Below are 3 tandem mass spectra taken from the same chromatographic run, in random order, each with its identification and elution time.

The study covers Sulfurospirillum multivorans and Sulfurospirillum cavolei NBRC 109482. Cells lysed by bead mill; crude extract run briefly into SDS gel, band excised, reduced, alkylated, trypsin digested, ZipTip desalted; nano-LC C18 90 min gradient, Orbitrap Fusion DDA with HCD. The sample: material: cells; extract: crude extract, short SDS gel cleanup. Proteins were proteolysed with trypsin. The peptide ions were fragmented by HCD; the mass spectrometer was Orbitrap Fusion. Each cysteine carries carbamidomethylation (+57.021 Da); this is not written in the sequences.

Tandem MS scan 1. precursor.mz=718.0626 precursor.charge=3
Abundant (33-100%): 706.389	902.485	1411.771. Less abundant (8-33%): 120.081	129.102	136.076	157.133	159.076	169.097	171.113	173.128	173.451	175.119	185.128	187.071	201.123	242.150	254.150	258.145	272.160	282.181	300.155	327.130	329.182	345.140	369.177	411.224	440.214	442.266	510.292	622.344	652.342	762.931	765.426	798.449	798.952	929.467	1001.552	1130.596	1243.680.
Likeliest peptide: DAISAVALPAIEVHISNIYR
Chance of being right: 0.99
Annotated peaks:
| m/z | ion |
|---|---|
| 706.389 | y(12)++ |
| 1411.771 | y(12)+ |
| 902.485 | y(7)+ |
| 329.182 | internal-SAVA |
| 187.071 | b(2)+ |
| 1130.596 | y(9)+ |
| 258.145 | internal-SAV |
| 762.931 | y(13)++ |
| 300.155 | b(3)+ |
| 1001.552 | y(8)+ |
| 652.342 | y(5)+ |
| 411.224 | internal-PAIE |
| 242.150 | internal-AVA |
| 159.076 | a(2)+ |
| 169.097 | internal-PA |
| 171.113 | internal-AV |
| 136.076 | immonium Y |
| 765.426 | y(6)+ |
| 798.952 | y(14)++ 13C |
| 440.214 | b(5)-H2O+ |
| 282.181 | internal-ALP |
| 201.123 | internal-IS |
| 369.177 | b(4)-H2O+ |
| 798.449 | y(14)++ |
| 157.133 | internal-AI-CO |
| 272.160 | a(3)+ |
| 622.344 | y(10)++ |
| 510.292 | internal-PAIEV |
| 175.119 | y(1)+ |
| 185.128 | internal-AI |
| 173.128 | internal-IS-CO |
| 1243.680 | y(10)+ |
Retention time: 77.8 min

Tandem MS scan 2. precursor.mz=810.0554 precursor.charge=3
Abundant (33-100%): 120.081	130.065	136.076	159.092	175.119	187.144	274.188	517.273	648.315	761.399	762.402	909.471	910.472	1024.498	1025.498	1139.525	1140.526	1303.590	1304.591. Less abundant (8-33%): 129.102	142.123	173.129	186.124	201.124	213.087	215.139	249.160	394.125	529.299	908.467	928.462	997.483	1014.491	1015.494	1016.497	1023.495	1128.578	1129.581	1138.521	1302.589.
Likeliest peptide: ITGKEPDWSLYDDFLMNEVR
Chance of being right: 0.99
Annotated peaks:
| m/z | ion |
|---|---|
| 136.076 | immonium Y |
| 648.315 | y(5)+ |
| 159.092 | immonium W |
| 517.273 | y(4)+ |
| 175.119 | y(1)+ |
| 274.188 | y(2)+ |
| 761.399 | y(6)+ |
| 120.081 | immonium F |
| 187.144 | a(2)+ |
| 215.139 | b(2)+ |
| 394.125 | internal-YDD |
| 1138.521 | y(9)+ |
| 908.467 | y(7)+ |
| 186.124 | internal-GK |
| 529.299 | b(5)+ |
| 173.129 | internal-SL-CO |
| 1023.495 | y(8)+ |
| 1014.491 | b(9)+ |
| 213.087 | internal-PD |
| 201.124 | internal-SL |
Retention time: 77.0 min

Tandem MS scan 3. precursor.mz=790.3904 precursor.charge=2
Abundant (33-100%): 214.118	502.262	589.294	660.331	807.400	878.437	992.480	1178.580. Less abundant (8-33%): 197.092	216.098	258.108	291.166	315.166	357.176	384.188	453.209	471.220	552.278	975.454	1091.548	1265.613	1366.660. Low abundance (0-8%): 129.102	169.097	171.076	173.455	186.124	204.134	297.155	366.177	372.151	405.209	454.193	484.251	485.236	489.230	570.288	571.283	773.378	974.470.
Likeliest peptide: VNTSSVNAFASPNSGK
Chance of being right: 0.99
Annotated peaks:
| m/z | ion |
|---|---|
| 502.262 | y(5)+ |
| 992.480 | y(10)+ |
| 807.400 | y(8)+ |
| 589.294 | y(6)+ |
| 660.331 | y(7)+ |
| 214.118 | b(2)+ |
| 878.437 | y(9)+ |
| 1178.580 | y(12)+ |
| 1091.548 | y(11)+ |
| 1265.613 | y(13)+ |
| 315.166 | b(3)+ |
| 1366.660 | y(14)+ |
| 471.220 | b(5)-H2O+ |
| 216.098 | internal-NT |
| 291.166 | y(3)+ |
| 384.188 | b(4)-H2O+ |
| 197.092 | b(2)-NH3+ |
| 975.454 | y(10)-NH3+ |
| 204.134 | y(2)+ |
| 297.155 | b(3)-H2O+ |
| 570.288 | b(6)-H2O+ |
| 485.236 | y(5)-NH3+ |
| 405.209 | y(4)+ |
| 484.251 | y(5)-H2O+ |
| 129.102 | y(1)-H2O+ |
| 773.378 | b(8)+ |
| 186.124 | a(2)+ |
| 489.230 | b(5)+ |
Retention time: 34.3 min